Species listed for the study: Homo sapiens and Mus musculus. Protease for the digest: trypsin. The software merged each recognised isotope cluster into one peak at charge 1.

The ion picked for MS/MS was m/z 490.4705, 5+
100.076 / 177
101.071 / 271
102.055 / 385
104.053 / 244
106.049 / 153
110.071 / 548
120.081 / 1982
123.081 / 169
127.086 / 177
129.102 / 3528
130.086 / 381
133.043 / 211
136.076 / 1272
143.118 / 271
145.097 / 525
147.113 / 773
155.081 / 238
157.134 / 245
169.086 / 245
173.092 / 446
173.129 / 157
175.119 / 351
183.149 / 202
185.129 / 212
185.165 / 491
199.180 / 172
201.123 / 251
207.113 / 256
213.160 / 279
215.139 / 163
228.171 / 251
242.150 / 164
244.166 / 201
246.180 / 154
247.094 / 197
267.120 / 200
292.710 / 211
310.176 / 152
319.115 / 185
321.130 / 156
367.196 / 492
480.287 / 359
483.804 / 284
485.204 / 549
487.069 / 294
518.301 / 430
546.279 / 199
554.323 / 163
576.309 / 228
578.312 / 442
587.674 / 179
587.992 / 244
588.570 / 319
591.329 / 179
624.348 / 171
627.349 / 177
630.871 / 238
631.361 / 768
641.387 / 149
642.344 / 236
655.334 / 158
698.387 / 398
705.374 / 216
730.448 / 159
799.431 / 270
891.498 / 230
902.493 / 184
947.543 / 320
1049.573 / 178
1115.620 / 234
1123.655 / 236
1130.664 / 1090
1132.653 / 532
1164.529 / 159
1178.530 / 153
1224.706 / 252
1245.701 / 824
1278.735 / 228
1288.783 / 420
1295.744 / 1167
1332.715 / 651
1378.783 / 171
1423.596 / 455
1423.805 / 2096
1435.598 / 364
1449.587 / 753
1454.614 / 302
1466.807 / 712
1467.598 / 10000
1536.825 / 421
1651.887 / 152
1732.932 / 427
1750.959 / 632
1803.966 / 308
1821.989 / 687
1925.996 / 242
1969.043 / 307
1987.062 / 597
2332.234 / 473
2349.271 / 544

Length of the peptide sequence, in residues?
Residue count: 22.

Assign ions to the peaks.
147.113 (y1 +K), 310.176 (y2 +Y), 367.196 (y3 +G), 480.287 (y4 +L), 627.349 (y5 +F), 698.387 (y6 +A), 799.431 (y7 +T), 1049.573 (y9 +HL), 1245.701 (y11 +PV), 1987.062 (y18), 2349.271 (y21 +KSF), 228.171 (b2 +VK), 1536.825 (b14), 1750.959 (b16 +LT), 1821.989 (b17 +A), 1969.043 (b18 +F), 129.102 (y1-H2O), 130.086 (y1-NH3), 2332.234 (y21-NH3), 642.344 (b12-NH3++), 1732.932 (b16-H2O), 1803.966 (b17-H2O), 902.493 (b17-H2O++), 487.069 (prec-NH3^5), 110.071 (imm(H)), 120.081 (imm(F)), 136.076 (imm(Y))

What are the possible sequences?
#1 VKSFPKDDASKPVHLTAFLGYK (99%)